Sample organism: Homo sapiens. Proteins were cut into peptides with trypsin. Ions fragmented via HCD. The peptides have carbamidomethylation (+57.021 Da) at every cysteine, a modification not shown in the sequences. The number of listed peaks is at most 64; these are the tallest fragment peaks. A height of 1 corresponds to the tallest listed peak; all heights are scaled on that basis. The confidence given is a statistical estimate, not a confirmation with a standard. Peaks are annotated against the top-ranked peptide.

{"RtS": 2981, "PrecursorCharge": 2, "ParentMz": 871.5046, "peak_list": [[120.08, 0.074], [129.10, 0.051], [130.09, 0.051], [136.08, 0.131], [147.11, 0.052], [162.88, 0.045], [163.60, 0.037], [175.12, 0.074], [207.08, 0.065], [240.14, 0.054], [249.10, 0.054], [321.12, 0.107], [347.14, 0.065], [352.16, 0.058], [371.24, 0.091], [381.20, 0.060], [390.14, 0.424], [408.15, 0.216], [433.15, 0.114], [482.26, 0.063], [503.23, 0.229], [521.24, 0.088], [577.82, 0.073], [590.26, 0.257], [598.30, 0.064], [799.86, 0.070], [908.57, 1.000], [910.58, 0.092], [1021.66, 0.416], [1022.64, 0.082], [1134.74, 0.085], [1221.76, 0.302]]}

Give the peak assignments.
175.12: y1 +R
371.24: y3 +PV
908.57: y9
1021.66: y10 +L
1134.74: y11 +I
1221.76: y12 +S
207.08: b1 +[+43.0058]-Y
321.12: b2 +N
408.15: b3 +S
521.24: b4 +L
390.14: b3-H2O
503.23: b4-H2O
590.26: b5-H2O
240.14: PAA internal
136.08: immonium Y

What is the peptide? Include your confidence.
#1 [+43.0058]-YNSLSILPAALGKPVR (very high)

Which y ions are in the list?
y1, y3, y9, y10, y11 and y12.

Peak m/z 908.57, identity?
You are looking at y9 at m/z 908.57, which corresponds to the last 9 residues (PAALGKPVR), charge 1+.

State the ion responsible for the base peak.
Peak at m/z 908.57, assigned y9: the last 9 residues (PAALGKPVR), charge 1+.

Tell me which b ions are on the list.
b1, b2, b3 and b4.